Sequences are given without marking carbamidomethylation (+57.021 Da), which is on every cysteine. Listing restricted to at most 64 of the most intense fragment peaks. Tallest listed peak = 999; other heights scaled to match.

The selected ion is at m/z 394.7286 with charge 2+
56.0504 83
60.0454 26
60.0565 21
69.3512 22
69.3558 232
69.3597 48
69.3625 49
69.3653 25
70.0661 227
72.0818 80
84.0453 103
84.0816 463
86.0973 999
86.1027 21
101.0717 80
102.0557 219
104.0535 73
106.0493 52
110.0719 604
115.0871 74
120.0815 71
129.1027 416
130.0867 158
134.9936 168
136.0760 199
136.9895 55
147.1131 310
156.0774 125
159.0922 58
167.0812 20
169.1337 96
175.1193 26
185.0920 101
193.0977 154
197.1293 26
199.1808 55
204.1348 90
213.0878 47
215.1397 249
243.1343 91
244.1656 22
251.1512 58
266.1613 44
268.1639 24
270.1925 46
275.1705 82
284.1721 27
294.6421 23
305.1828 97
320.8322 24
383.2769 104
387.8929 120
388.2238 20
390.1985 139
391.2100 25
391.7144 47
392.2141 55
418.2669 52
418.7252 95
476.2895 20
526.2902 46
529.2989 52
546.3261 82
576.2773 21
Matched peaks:
- S immonium, 60.0454
- E-H2O immonium, 84.0453
- K-NH3 immonium, 84.0816
- L/I immonium, 86.0973
- Q immonium, 101.0717
- E immonium, 102.0557
- y1-H2O, 129.1027
- y1-NH3, 130.0867
- y1, 147.1131
- a2, 215.1397
- b2, 243.1343
- y3, 305.1828
- y4, 418.2669
- y5-NH3, 529.2989
- y5, 546.3261
Candidates, best first:
1. LEQLSAK	90%
Mods: none | Chemical formula: C34H61N9O12 | Theoretical neutral mass: 787.4440 Da | Error: -1.7 ppm | Bond coverage: 4 of 6 | Protein: 5-cytosine rRNA methyltransferase NSUN4 (Nsun4, Q9CZ57) | Measured neutral mass: 787.443 Da | Residues whose order the peaks leave open: L1-E2, S5-A6

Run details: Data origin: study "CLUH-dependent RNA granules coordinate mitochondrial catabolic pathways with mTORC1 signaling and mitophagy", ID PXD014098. Organism(s): Mus musculus. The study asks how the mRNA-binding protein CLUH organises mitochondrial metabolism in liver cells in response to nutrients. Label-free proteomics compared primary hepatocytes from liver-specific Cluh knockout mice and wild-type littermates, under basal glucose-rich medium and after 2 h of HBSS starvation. Sample details: material: primary hepatocytes; genotype: liver-specific Cluh knockout. Peptides were generated by digestion with trypsin. Instrument: Q Exactive (fragmentation by HCD).